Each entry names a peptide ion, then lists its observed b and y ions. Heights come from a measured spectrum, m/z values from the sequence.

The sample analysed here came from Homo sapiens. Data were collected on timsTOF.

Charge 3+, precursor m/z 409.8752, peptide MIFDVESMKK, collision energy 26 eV
406.248 19 <y3+>
418.713 49 <y7++>
492.247 33 <y8++>
493.280 100 <y4+>
507.227 61 <b4+>
541.256 37 <b9++>
622.323 79 <y5+>
721.391 81 <y6+>
836.418 65 <y7+>
983.487 49 <y8+>

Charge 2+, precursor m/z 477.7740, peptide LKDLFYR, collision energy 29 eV
242.186 7 <b2+>
338.182 15 <y2+>
357.213 4 <b3+>
470.297 6 <b4+>
485.251 14 <y3+>
598.335 26 <y4+>
617.366 6 <b5+>
713.362 100 <y5+>
780.429 6 <b6+>
841.457 16 <y6+>

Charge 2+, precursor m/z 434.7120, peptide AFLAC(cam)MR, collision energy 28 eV
219.113 21 <b2+>
306.159 12 <y2+>
332.197 23 <b3+>
466.190 37 <y3+>
537.227 100 <y4+>
650.311 96 <y5+>
797.380 20 <y6+>

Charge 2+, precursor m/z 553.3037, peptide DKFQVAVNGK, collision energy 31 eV
244.129 25 <b2+>
318.177 37 <y3+>
391.198 19 <b3+>
417.246 43 <y4+>
488.283 32 <y5+>
519.256 29 <b4+>
587.351 13 <y6+>
618.325 40 <b5+>
689.362 45 <b6+>
715.410 100 <y7+>
788.430 13 <b7+>
862.478 99 <y8+>
902.473 23 <b8+>
959.495 23 <b9+>

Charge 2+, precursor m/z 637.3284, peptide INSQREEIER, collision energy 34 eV
315.166 100 <b3+>
857.411 43 <b7+>
959.490 56 <y7+>
970.495 41 <b8+>
1046.522 97 <y8+>
1160.565 54 <y9+>

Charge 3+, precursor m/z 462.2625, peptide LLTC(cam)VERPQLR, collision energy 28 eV
227.175 15 <b2+>
335.211 38 <y5++>
449.267 26 <y7++>
513.314 24 <y4+>
529.282 65 <y8++>
579.806 100 <y9++>
636.348 63 <y10++>
716.365 37 <b6+>
798.458 16 <y6+>
1097.577 13 <b9+>

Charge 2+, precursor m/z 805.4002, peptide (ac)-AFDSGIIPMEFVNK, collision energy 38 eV
261.123 56 <b2+>
360.224 23 <y3+>
376.150 100 <b3+>
463.182 23 <b4+>
507.293 49 <y4+>
520.204 76 <b5+>
633.288 61 <b6+>
636.335 36 <y5+>
746.372 60 <b7+>
767.376 71 <y6+>
864.428 77 <y7+>
977.512 57 <y8+>
1090.597 26 <y9+>
1147.618 34 <y10+>
1234.650 36 <y11+>
1349.645 20 <b12+>
1349.677 35 <y12+>

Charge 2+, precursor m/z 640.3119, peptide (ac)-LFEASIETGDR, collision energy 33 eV
303.170 53 <b2+>
347.167 70 <y3+>
432.213 36 <b3+>
448.215 74 <y4+>
503.250 29 <b4+>
577.258 59 <y5+>
590.282 23 <b5+>
690.342 36 <y6+>
703.366 32 <b6+>
777.374 100 <y7+>
848.411 24 <y8+>
977.453 36 <y9+>
1124.522 22 <y10+>

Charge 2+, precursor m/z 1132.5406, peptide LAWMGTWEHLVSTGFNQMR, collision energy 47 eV
371.208 100 <b3+>
548.261 64 <y4+>
752.351 56 <y6+>
940.431 44 <y8+>
1039.499 51 <y9+>
1112.498 62 <b9+>
1225.582 71 <b10+>
1289.642 52 <y11+>
1418.685 72 <y12+>

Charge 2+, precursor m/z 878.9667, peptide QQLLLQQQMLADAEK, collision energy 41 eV
370.208 100 <b3+>
533.257 76 <y5+>
777.381 39 <y7+>
1033.498 36 <y9+>
1161.557 84 <y10+>
1224.677 26 <b10+>

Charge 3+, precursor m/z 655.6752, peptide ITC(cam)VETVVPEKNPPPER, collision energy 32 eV
215.139 51 <b2+>
419.233 28 <y7++>
498.267 54 <y4+>
532.280 48 <y9++>
581.814 100 <y10++>
595.320 46 <y5+>
681.872 63 <y12++>
709.363 35 <y6+>
746.394 41 <y13++>
795.928 75 <y14++>
875.943 74 <y15++>
926.467 56 <y16++>
1063.553 32 <y9+>
1362.738 26 <y12+>